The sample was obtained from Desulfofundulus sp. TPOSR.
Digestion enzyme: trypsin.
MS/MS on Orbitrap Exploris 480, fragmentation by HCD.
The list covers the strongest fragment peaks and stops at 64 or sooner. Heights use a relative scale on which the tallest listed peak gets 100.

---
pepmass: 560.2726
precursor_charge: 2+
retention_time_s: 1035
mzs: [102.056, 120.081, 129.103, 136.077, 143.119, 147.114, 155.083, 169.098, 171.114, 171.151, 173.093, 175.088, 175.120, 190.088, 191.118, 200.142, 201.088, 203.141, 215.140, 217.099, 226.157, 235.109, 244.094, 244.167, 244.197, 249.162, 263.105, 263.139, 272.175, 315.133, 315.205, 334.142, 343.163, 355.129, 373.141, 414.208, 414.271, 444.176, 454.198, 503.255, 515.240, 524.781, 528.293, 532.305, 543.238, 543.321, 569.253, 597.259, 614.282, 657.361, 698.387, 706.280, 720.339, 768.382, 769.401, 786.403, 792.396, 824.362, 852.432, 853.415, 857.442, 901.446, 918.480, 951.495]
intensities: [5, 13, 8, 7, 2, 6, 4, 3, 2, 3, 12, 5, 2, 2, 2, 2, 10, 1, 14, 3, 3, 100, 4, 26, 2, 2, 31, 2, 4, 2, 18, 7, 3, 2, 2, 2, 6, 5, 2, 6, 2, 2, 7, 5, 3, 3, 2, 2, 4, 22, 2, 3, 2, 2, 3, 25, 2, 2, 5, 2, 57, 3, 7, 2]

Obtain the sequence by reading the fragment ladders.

The precursor, m/z 560.2726 with charge state 2+, has neutral mass 1118.531 Da.

y ions, from the C-terminus, starting at water plus a proton (19.018):
y1 147.114: +128.096 = K
y2 244.167: +97.053 = P
y3 315.205: +71.038 = A
y4 414.271: +99.066 = V
y5 543.321: +129.050 = E
y6 657.361: +114.040 = N
y7 786.403: +129.042 = E
y8 857.442: +71.039 = A
Between the last y ion and the whole peptide (MH+): 262.10 = a gap consistent with D + F, or M + M

b ladder, starting at 1.007 for a proton, read from the N-terminus:
b2 263.105: +262.098 = a gap consistent with D + F, or M + M
b3 334.142: +71.037 = A
b(n) 706.280: +372.138 = an unassigned stretch

These singly charged ions give only part of the sequence: (262.098 Da)AENEVAPK.

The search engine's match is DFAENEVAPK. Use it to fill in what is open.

Gap 262.098 -> DF (262.095)
Its calculated mass is 1118.524 Da, and the precursor gives 1118.531.

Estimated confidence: 99%
Explained peaks: 102.056 E immonium; 120.081 F immonium; 129.103 y1-H2O+; 143.119 internal VA-CO; 147.114 y1+; 169.098 internal AP; 171.114 internal VA; 173.093 internal AE-CO; 201.088 internal AE; 226.157 y2-H2O+; 235.109 a2+; 244.094 internal EN; 244.167 y2+; 263.105 b2+; 315.133 internal AEN; 315.205 y3+; 334.142 b3+; 343.163 internal NEV; 414.271 y4+; 444.176 internal AENE; 543.321 y5+; 657.361 y6+; 706.280 b6+; 786.403 y7+; 857.442 y8+